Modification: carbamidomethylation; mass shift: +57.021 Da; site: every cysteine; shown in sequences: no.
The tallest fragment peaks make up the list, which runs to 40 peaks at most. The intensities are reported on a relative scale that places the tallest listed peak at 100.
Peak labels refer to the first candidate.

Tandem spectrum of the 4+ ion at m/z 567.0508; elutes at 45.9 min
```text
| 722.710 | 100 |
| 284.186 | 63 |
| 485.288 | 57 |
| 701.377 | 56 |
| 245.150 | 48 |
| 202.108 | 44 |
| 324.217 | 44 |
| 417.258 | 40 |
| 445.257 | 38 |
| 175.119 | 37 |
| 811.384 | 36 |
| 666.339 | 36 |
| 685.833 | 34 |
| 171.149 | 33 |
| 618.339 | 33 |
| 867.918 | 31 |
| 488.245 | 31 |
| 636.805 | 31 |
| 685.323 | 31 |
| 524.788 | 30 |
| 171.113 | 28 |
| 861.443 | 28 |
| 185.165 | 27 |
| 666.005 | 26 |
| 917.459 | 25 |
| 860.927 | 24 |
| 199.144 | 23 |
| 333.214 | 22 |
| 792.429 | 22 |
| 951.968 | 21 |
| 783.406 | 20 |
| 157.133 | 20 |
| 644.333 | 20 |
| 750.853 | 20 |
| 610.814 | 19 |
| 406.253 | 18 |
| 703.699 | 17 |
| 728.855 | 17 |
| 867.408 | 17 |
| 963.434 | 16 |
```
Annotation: y_3 +SVK at 333.214; y_10^2+ at 524.788; y_14^2+ at 792.429; y_17^3+ +M[Oxidation]QH at 666.005; y_18^3+ +I at 703.699; y_19^3+ +G at 722.710; b_15^2+ at 860.927; b_16^2+ +I at 917.459; b_6-CH4SO at 618.339; y_17^3+ 13C at 666.339
Peptide call: VGIM[Oxidation]QHIERHPGSFDIVSVK (prob. 90%)
Chemical formula: C100H161N29O29S
Monoisotopic mass: 2264.1736 Da
Error: +0.2 ppm
Bonds covered: 8 of 19
Species: Ectocarpus siliculosus
Neutral mass: 2264.174 Da
Residues the ladder does not order: M4-H6, I7-H10, P11-D15, S18-K20

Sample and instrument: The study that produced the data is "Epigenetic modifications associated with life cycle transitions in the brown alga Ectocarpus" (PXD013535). The sample derives from Ectocarpus siliculosus. Conditions of this sample: strain: Ec32; material: histones from isolated nuclei; extract: acid-extracted histones, SDS-PAGE gel band, protease digest. The proteins underwent trypsin digestion. MS2 spectra: HCD, acquired on Q Exactive HF-X.